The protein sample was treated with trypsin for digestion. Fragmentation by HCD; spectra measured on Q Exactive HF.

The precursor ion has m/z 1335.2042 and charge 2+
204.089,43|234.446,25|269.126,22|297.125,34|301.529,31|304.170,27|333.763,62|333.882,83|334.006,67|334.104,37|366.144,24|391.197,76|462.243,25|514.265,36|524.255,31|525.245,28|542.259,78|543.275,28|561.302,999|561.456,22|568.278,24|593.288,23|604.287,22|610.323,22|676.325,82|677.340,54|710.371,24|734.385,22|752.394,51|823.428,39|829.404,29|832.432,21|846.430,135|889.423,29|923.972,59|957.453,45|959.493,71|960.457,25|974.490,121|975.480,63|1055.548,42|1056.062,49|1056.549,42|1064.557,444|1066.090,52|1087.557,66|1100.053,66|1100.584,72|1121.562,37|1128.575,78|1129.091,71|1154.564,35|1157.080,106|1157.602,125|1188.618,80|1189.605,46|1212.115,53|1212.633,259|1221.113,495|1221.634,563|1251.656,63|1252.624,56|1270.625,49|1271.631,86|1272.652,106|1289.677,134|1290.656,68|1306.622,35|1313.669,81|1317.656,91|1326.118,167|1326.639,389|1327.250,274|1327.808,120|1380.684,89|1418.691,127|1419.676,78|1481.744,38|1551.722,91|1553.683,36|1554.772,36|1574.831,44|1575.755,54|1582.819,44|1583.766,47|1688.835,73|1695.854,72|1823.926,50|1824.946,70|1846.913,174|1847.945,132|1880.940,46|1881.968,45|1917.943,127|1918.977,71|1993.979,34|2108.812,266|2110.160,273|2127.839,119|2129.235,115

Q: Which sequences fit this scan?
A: LDQGGAPLAGTNK(+28.03)ETTIQGLDGLSER
ID confidence: good, 90%
Not ruled out: none

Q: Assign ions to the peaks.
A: y(3) 391.197; y(5) 561.302; y(6) 676.325; y(8) 846.430; y(9) 974.490; y(10) 1087.557; y(11) 1188.618; y(12) 1289.677; y(13) 1418.691; y(14) 1574.831; y(17) 2+ 923.972; y(18) 2+ 959.493; y(20) 2+ 1064.557; y(22) 2+ 1128.575; y(24) 2+ 1221.113; b(6) 542.259; b(8) 752.394; b(9) 823.428; b(13) 1251.656; b(14) 1380.684; b(15) 1481.744; b(16) 1582.819; b(18) 1823.926; b(19) 1880.940; y(8)-NH3 829.404; y(9)-NH3 957.453; y(12)-NH3 1272.652; y(20)-H2O 2+ 1055.548; y(20)-NH3 2+ 1056.062; y(24)-H2O 2+ 1212.115; y(24)-NH3 2+ 1212.633; b(6)-H2O 524.255; b(8)-H2O 734.385

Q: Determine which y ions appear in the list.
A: y3, y5, y6, y8, y9, y10, y11, y12, y13, y14, y17, y18, y20, y22 and y24.

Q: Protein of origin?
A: Fructose-bisphosphate aldolase B (ALDOB, P05062), residues 109 to 134.